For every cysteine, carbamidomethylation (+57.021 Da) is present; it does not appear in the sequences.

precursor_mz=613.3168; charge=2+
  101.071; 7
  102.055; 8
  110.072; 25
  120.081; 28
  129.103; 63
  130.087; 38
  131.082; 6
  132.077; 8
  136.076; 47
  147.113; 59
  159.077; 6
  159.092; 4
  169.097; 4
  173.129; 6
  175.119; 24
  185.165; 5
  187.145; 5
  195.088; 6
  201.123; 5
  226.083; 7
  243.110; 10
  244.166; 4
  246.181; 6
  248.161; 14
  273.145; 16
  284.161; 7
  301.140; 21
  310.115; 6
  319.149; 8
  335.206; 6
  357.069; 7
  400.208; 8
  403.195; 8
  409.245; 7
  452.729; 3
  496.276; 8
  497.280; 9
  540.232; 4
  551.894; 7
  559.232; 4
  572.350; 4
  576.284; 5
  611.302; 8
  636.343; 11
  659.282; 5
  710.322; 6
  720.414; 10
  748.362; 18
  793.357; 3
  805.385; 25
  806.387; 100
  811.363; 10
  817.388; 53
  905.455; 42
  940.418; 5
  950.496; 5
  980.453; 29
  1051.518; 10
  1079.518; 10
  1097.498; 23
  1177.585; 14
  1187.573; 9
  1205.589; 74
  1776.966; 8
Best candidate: TRAELMDYVK - 0.90
Monoisotopic mass: 1224.6173 Da | Precursor error: +1.5 ppm | Explained intensity: 32% | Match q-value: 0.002 | Source protein: Malic enzyme (Tb11.02.3120, Q385M4) | Residues: 539-548 | Precursor neutral mass: 1224.619 Da | Order not shown by the fragments: T1-D7
Annotation: [(102.055, "immonium E"), (129.103, "y1-H2O+"), (130.087, "y1-NH3+"), (136.076, "immonium Y"), (147.113, "y1+"), (246.181, "y2+"), (409.245, "y3+"), (817.388, "b7+"), (980.453, "b8+"), (1079.518, "b9+")]

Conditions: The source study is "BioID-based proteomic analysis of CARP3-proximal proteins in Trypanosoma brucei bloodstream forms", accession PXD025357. The sample originates from Trypanosoma brucei. Recorded for this sample: material: cells; time: bloodstream form. Digestion enzyme: trypsin. The instrument was Q Exactive. Note that fragments of known charge are reported as if singly charged.